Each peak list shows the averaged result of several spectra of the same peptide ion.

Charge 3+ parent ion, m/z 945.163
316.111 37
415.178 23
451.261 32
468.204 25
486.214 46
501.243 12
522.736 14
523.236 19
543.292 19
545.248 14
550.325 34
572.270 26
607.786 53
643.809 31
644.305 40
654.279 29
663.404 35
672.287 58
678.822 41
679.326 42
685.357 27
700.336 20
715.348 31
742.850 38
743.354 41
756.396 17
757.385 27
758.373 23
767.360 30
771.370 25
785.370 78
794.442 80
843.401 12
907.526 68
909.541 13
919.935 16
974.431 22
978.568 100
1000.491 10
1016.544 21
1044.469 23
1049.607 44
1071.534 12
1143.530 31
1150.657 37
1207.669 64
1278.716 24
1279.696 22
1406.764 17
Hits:
1. EGEVAWLGMAVAAAAGAAGTAAIMLVYLR	99%
Modified residues: none
Theoretical neutral mass: 2832.4666 Da
Bonds covered: 18 of 28
Peak identities:
b3 316.11
b4 415.18
y3 451.26
b5-H2O 468.20
b5 486.21
y4 550.33
a6 644.31
b6-H2O 654.28
y5 663.40
b6 672.29
a7 757.39
b7-H2O 767.36
b7 785.37
y6 794.44
y7 907.53
y8 978.57
y22-NH3²⁺ 1016.54
b10 1044.47
y9 1049.61
b11 1143.53
y10 1150.66
y11 1207.67
y12 1278.72
y14 1406.76

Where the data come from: Sample organism: Zea mays. Peptides were fragmented with CID.